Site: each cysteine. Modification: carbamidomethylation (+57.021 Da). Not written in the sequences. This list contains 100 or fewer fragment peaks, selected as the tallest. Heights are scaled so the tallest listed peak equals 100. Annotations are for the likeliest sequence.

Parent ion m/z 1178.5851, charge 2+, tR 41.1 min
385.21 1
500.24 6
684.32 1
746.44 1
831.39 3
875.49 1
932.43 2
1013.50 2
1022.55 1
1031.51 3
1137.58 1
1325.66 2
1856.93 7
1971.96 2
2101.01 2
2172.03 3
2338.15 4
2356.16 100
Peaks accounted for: 746.44 (y(7)); 875.49 (y(8) +E); 1022.55 (y(9) +F); 1137.58 (y(10) +D); 1325.66 (y(12) +ST); 1856.93 (y(17)); 1971.96 (y(18) +D); 2101.01 (y(19) +E); 2172.03 (y(20) +A); 385.21 (b(4)); 500.24 (b(5) +D); 684.32 (b(7) +PS); 831.39 (b(8) +F); 932.43 (b(9) +T); 1031.51 (b(10) +V); 1013.50 (b(10)-H2O); 2356.16 (parent)
Best match: LAAEDPSFTVSTDFESGQTILK
ID confidence: almost certain
Modifications: none
Error: +3.2 ppm
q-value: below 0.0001
Protein match: Elongation factor G (fusA, B8H414)
Location: 431-452
Organism: Caulobacter vibrioides
Measured neutral mass: 2355.156 Da

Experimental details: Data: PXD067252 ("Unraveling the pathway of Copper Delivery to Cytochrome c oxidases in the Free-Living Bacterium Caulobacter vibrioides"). Organism(s): Caulobacter vibrioides NA1000. The sample: strain: NA1000; material: whole cells. Peptides were generated by digestion with trypsin. Mass spectrometer used: timsTOF Pro.